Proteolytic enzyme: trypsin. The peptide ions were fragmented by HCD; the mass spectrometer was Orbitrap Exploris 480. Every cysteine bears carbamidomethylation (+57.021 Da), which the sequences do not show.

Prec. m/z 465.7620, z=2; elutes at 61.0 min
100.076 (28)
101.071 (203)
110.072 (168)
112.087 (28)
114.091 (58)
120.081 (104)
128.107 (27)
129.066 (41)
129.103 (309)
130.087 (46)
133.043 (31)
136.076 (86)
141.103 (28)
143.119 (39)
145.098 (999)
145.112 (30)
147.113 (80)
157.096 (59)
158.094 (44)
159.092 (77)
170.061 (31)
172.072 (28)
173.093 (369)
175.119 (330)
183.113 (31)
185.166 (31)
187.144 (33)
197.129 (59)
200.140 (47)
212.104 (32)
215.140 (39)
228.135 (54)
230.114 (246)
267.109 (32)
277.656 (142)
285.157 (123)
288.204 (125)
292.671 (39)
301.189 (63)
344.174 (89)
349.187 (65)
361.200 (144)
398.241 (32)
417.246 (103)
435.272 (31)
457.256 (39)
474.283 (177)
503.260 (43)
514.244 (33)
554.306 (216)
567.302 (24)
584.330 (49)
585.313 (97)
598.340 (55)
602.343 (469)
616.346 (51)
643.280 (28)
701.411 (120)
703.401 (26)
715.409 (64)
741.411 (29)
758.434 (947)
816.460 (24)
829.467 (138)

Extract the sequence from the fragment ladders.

At charge 2+, a precursor m/z of 465.7620 gives a neutral mass of 929.509 Da.

y series from the C-terminal end, starting value H2O + H+ (19.018):
y1 175.119: +156.101 = R
y2 361.200: +186.081 = W
y3 474.283: +113.083 = L/I
y4 602.343: +128.060 = Q
y5 701.411: +99.068 = V
y6 758.434: +57.023 = G
y7 829.467: +71.033 = A
Step from the final y ion to the whole peptide (MH+): 101.05 = T

b series, N-terminal residue first, counted from a proton (1.007):
b2 173.093: +172.086 = a gap that could be A + T
b3 230.114: +57.021 = G

Spectrum assigned to TAGVQIWR (calc. 929.508 Da). The steps do not tell L from I, so the letters chosen there are not shown by the ladders.

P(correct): 99%
Annotated peaks: a2+ at 145.098 | y6+ at 758.434 | y4+ at 602.343 | b2+ at 173.093 | y1+ at 175.119 | GV-CO internal at 129.103 | b3+ at 230.114 | imm(Q) at 101.071 | y3+ at 474.283 | y2+ at 361.200 | y7+ at 829.467 | GVQ internal at 285.157 | y5+ at 701.411 | y4-NH3+ at 585.313 | y2-NH3+ at 344.174 | imm(W) at 159.092 | GV internal at 157.096 | VQ internal at 228.135 | y4-H2O+ at 584.330 | VQ-CO internal at 200.140 | y1-NH3+ at 158.094 | AG internal at 129.066 | b3-H2O+ at 212.104 | GVQI internal at 398.241 | y6-NH3+ at 741.411 | imm(R-NH3) at 112.087